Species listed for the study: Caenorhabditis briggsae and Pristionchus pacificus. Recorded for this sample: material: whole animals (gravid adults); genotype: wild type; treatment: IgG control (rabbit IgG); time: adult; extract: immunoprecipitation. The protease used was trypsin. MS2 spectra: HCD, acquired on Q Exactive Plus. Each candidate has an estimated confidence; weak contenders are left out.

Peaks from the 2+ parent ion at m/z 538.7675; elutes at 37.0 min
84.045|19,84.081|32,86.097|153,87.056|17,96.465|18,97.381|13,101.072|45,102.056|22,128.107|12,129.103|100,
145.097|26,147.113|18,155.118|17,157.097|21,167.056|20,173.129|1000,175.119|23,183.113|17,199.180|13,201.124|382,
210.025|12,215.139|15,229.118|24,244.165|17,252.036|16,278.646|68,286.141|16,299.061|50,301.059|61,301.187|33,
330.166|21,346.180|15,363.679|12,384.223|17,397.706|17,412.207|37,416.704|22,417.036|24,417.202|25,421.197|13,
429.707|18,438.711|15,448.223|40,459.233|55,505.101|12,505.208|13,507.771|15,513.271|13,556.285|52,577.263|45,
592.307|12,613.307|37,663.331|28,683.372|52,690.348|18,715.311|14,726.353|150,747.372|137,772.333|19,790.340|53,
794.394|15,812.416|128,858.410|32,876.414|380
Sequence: TVEGLEM[Oxidation]GPK [99%]
Chemical formula: C45H77N11O17S; Monoisotopic mass: 1075.5220 Da; Precursor mass error: -1.4 ppm; Share of listed intensity explained: 71%; Backbone bonds with an ion: 8 of 9; Source protein: Eukaryotic translation initiation factor 3 subunit L (WBGene00110868, A0A2A6B7F0); Organism: Pristionchus pacificus; Neutral mass: 1075.520 Da
Fragment matches: 173.129 is a2, 201.124 is b2, 876.414 is y8, 86.097 is imm L/I, 747.372 is y7, 812.416 is y8-CH4SO, 129.103 is y1-H2O, 683.372 is y7-CH4SO, 577.263 is y5, 448.223 is y4, 301.187 is y3, 858.410 is y8-H2O, 84.081 is imm K-NH3, 229.118 is VE internal, 102.056 is imm E, 330.166 is b3, 84.045 is imm E-H2O, 429.707 is y8-H2O²⁺, 147.113 is y1, 690.348 is y6, 384.223 is y4-CH4SO, 183.113 is b2-H2O, 244.165 is y2, 286.141 is VEG internal, 438.711 is y8²⁺